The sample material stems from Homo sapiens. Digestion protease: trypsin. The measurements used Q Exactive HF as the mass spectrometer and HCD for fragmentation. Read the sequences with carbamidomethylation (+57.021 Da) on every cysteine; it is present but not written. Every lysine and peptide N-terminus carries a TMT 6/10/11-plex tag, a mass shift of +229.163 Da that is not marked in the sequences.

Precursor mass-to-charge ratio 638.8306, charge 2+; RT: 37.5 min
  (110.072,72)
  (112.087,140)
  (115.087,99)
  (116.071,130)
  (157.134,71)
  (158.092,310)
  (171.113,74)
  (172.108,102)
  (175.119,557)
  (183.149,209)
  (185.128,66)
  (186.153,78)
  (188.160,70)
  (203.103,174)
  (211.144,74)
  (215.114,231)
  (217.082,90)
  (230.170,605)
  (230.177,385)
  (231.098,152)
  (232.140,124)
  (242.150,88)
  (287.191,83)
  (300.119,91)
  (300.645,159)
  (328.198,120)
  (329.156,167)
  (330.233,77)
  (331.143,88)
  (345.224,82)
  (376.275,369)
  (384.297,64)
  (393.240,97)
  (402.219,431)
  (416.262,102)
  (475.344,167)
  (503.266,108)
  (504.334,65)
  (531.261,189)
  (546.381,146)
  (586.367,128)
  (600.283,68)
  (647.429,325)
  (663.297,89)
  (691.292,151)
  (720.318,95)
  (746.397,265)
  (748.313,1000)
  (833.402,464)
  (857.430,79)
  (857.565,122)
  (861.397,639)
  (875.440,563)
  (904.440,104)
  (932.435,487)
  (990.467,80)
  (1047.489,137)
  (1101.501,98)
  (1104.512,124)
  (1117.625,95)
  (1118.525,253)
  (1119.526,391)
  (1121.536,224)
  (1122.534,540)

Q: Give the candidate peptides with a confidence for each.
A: GDECGLALGR
How sure: confident, 99%

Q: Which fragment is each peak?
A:
m/z 748.313: b5
m/z 861.397: b6
m/z 230.170: intact tag
m/z 875.440: y8
m/z 175.119: y1
m/z 932.435: b7
m/z 833.402: a6
m/z 402.219: b2
m/z 158.092: y1-17
m/z 746.397: y7
m/z 215.114: y2-17
m/z 531.261: b3
m/z 691.292: b4
m/z 112.087: imm(R-17)
m/z 586.367: y6
m/z 232.140: y2
m/z 328.198: y3-17
m/z 503.266: a3
m/z 904.440: a7
m/z 416.262: y4
m/z 720.318: a5
m/z 663.297: a4
m/z 331.143: internal CGL
m/z 242.150: internal GLA
m/z 287.191: b1
m/z 345.224: y3
m/z 990.467: y9
m/z 857.430: y8-18
m/z 171.113: internal GL
m/z 157.134: internal LA-28
m/z 185.128: internal LA

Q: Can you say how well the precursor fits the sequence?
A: The mass error is +1.7 ppm, as the calculated m/z is 638.8295.

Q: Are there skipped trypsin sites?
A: Zero.